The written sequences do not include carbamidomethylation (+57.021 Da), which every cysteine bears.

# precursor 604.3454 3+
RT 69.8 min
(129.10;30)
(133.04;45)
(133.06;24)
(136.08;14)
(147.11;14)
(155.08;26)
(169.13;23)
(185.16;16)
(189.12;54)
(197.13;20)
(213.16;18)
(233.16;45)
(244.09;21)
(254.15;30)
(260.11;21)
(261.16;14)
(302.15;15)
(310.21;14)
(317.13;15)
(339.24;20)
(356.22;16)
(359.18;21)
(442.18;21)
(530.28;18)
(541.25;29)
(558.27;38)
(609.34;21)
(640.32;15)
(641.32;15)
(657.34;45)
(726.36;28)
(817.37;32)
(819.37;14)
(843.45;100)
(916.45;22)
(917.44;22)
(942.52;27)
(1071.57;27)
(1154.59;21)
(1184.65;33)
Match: FLGPVLLEVPHYASLR [0.90]
Mods: none | Elemental formula: C87H135N21O21 | Monoisotopic mass: 1810.0141 Da | Matched intensity: 31% | Backbone bonds with an ion: 6 of 15 | Measured neutral mass: 1810.014 Da | Residues whose order the peaks leave open: F1-L2, G3-L6, P10-H11, Y12-R16
Ion assignments:
mz,ion
843.45,y(7)
233.16,a(2)
1184.65,y(10)
254.15,int. GPV
942.52,y(8)
1071.57,y(9)
609.34,y(5)
356.22,int. LLE
136.08,immonium Y
261.16,b(2)

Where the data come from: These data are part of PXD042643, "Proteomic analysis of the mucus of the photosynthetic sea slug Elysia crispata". Organism(s): Elysia crispata. Protease used: trypsin. How were the spectra acquired? On Q Exactive, using HCD.